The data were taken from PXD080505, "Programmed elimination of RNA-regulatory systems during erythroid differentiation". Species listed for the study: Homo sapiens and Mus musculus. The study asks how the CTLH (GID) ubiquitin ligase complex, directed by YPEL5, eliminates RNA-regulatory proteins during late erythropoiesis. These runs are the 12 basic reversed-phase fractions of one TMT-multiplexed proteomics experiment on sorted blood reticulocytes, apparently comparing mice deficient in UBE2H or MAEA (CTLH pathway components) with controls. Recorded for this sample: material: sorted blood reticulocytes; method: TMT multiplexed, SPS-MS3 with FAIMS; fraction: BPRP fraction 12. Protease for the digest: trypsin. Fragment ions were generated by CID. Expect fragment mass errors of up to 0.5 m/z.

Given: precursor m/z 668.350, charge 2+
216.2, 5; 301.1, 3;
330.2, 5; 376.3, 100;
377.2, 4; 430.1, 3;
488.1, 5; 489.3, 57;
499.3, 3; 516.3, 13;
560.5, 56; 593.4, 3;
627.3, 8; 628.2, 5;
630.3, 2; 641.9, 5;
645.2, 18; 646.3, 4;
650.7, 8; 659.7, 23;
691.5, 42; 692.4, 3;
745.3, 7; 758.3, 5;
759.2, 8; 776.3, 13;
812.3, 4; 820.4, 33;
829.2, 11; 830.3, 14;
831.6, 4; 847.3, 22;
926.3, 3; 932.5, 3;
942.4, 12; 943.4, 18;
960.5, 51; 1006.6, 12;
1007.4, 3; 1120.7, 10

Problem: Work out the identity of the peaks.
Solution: 376.3 y1 +K[+229.1629], 489.3 y2 +I, 560.5 y3 +A, 691.5 y4 +M, 820.4 y5 +E, 1006.6 y6 +W, 1120.7 y7 +N, 216.2 b2 +SQ, 330.2 b3 +N, 516.3 b4 +W, 645.2 b5 +E, 776.3 b6 +M, 847.3 b7 +A, 960.5 b8 +I, 499.3 b4-17, 627.3 b5-18, 758.3 b6-18, 759.2 b6-17, 829.2 b7-18, 830.3 b7-17, 942.4 b8-18, 943.4 b8-17, 932.5 a8, 377.2 y1 M+1, 646.3 b5 M+1, 692.4 y4 M+1, 1007.4 y6 M+1

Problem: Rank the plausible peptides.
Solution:
* SQNWEMAIK[+229.1629] (high)

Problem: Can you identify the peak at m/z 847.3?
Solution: m/z 847.3 is b7: the first 7 residues (SQNWEMA), charge 1+.

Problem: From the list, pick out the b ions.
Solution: b2, b3, b4, b5, b6, b7 and b8.